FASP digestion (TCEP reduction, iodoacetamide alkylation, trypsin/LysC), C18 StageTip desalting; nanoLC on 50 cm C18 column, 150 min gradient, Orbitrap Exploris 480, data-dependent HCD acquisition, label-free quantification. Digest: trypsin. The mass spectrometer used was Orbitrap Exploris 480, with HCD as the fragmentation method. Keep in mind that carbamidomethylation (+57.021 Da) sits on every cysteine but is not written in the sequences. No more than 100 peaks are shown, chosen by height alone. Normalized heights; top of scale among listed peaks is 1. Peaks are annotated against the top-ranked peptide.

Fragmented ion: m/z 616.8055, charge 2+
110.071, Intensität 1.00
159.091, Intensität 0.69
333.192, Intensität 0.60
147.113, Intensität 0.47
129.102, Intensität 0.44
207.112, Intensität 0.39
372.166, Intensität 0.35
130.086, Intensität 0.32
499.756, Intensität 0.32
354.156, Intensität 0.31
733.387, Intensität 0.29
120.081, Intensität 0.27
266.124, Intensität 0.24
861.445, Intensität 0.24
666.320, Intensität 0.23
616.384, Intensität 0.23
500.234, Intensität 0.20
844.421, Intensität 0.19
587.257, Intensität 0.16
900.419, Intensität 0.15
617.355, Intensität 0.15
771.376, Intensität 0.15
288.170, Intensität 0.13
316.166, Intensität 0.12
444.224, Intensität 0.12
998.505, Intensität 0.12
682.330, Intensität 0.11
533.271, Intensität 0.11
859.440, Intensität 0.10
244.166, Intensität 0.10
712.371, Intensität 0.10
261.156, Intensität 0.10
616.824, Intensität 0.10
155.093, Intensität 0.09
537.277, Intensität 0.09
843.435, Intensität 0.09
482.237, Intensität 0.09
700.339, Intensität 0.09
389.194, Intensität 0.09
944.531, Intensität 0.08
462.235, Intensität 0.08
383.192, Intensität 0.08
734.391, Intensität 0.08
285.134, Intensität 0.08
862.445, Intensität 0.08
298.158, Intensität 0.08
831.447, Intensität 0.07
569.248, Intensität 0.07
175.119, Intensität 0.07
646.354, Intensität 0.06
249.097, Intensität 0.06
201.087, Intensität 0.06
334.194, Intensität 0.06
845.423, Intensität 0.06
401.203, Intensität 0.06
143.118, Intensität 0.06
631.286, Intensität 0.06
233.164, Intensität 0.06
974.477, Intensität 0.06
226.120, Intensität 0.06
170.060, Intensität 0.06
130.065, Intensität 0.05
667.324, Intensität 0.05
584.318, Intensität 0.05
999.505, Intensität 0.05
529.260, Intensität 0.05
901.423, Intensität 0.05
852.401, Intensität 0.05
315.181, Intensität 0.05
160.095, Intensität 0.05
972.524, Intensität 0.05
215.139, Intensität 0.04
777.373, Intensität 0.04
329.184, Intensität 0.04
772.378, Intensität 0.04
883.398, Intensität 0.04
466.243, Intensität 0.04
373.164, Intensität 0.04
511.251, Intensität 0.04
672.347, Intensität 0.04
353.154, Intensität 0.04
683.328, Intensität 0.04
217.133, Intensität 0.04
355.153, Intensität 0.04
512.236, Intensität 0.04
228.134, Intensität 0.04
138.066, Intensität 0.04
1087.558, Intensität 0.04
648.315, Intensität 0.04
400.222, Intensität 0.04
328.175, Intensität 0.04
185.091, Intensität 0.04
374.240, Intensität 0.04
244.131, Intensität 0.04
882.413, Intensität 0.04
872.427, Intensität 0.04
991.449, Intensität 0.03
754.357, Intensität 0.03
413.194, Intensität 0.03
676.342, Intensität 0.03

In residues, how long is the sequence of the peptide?
It contains 10 residues.

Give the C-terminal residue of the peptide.
It is lysine (K).

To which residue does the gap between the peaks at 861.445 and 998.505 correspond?
The match is histidine (H): gap 137.060, residue mass 137.059.

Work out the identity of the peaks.
147.113 y1 +K, 333.192 y2 +W, 462.235 y3 +E, 533.271 y4 +A, 646.354 y5 +L, 733.387 y6 +S, 861.445 y7 +Q, 998.505 y8 +H, 499.756 y8++, 372.166 b3 +SFH, 587.257 b5 +QS, 700.339 b6 +L, 771.376 b7 +A, 900.419 b8 +E, 129.102 y1-H2O, 130.086 y1-NH3, 315.181 y2-H2O, 316.166 y2-NH3, 444.224 y3-H2O, 843.435 y7-H2O, 844.421 y7-NH3, 354.156 b3-H2O, 569.248 b5-H2O, 682.330 b6-H2O, 754.357 b7-NH3, 882.413 b8-H2O, 883.398 b8-NH3, 207.112 a2, 672.347 a6, 872.427 a8, 201.087 int(AE), 266.124 int(HQ), 285.134 int(FH), 329.184 int(QSL), 353.154 int(HQS), 400.222 int(QSLA), 401.203 int(SLAE), 413.194 int(FHQ), 466.243 int(HQSL), 110.071 H immonium, 120.081 F immonium, 159.091 W immonium, 160.095 W immonium 13C, 334.194 y2 13C, 683.328 b6-H2O 13C, 734.391 y6 13C, 772.378 b7 13C, 845.423 y7-NH3 13C, 862.445 y7 13C, 901.423 b8 13C, 999.505 y8 13C

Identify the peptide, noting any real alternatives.
- SFHQSLAEWK [0.99]

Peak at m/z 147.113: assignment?
Identity of m/z 147.113: y1 - the last residue (K), charge 1+.